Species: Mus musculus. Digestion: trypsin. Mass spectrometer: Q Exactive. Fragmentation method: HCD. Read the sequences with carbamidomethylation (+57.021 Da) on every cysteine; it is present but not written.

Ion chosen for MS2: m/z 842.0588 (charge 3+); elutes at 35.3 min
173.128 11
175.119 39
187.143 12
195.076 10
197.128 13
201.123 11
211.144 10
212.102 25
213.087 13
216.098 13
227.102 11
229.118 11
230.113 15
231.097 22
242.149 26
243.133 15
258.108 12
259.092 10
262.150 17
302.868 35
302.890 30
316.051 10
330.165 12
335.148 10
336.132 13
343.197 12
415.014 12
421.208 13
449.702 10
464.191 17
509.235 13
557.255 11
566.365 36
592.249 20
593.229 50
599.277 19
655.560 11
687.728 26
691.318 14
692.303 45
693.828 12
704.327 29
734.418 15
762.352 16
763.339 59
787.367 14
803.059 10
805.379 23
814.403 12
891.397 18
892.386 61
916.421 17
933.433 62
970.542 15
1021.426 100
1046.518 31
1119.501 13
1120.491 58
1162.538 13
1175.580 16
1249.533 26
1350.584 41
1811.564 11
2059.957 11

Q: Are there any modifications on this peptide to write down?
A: Yes, specifically deamidation on Q18.

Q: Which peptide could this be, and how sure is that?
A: KMESDLTQLQTEVEEAVQ[Deamidated]ECR
P(correct): 95%

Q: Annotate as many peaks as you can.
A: 175.119 = y1 | 335.148 = y2 | 464.191 = y3 | 593.229 = y4 | 692.303 = y5 | 763.339 = y6 | 892.386 = y7 | 1021.426 = y8 | 1120.491 = y9 | 1249.533 = y10 | 1350.584 = y11 | 704.327 = b6 | 805.379 = b7 | 933.433 = b8 | 1046.518 = b9 | 787.367 = b7-H2O | 693.828 = b12-H2O++ | 201.123 = internal DL-CO | 212.102 = internal TQ-H2O | 213.087 = internal TE-H2O | 229.118 = internal DL | 230.113 = internal TQ | 231.097 = internal TE | 242.149 = internal QL | 259.092 = internal EE | 330.165 = internal DLT | 343.197 = internal LTQ

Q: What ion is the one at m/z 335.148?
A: For m/z 335.148, the assignment is y2: the last 2 residues (CR), charge 1+.